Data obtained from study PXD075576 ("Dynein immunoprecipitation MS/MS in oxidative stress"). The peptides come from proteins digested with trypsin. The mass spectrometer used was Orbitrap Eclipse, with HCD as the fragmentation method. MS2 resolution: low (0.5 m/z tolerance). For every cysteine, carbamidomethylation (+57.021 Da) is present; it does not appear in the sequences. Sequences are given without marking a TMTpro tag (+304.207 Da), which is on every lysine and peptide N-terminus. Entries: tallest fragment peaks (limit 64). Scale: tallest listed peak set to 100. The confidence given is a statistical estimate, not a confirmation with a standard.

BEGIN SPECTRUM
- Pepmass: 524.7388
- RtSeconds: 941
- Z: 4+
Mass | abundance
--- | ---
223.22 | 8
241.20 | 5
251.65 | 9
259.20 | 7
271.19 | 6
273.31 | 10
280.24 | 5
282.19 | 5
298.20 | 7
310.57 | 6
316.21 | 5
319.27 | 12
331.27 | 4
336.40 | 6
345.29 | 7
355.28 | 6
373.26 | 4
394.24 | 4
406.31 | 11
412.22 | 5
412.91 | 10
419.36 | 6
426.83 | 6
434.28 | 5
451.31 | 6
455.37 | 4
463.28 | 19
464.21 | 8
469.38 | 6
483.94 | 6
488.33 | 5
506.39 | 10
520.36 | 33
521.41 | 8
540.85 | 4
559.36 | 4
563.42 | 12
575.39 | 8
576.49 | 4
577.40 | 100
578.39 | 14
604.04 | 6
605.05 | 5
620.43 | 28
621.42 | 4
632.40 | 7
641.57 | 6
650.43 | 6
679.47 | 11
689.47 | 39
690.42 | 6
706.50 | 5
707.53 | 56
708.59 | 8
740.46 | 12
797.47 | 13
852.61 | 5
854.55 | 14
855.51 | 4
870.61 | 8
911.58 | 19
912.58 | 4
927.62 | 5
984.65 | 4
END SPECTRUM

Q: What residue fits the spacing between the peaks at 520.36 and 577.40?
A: The separation is 57.04, consistent with glycine (G) at residue mass 57.02.

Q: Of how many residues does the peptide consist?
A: Its length is 23 residues.

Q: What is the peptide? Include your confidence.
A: GGSGGSYGGGGSGGGYGGGSGSR
Assignment confidence: 99%

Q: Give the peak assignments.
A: {"319.27": "y3", "406.31": "y4", "419.36": "b2", "463.28": "y5", "464.21": "y5 iso1", "506.39": "b3", "520.36": "y6", "521.41": "y6 iso1", "559.36": "y7-H2O", "563.42": "b4", "577.40": "y7", "578.39": "y7 iso1", "620.43": "b5", "621.42": "b5 iso1", "650.43": "b14++", "689.47": "b6-H2O", "690.42": "b6-H2O iso1", "707.53": "b6", "708.59": "b6 iso1", "740.46": "y8", "797.47": "y9", "852.61": "b7-H2O", "854.55": "y10", "855.51": "y10 iso1", "870.61": "b7", "911.58": "y11", "912.58": "y11 iso1", "927.62": "b8", "984.65": "b9"}

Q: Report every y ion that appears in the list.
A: y3, y4, y5, y6, y7, y8, y9, y10 and y11.

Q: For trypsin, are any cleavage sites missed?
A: None present.

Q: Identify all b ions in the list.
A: b2, b3, b4, b5, b6, b7, b8, b9 and b14.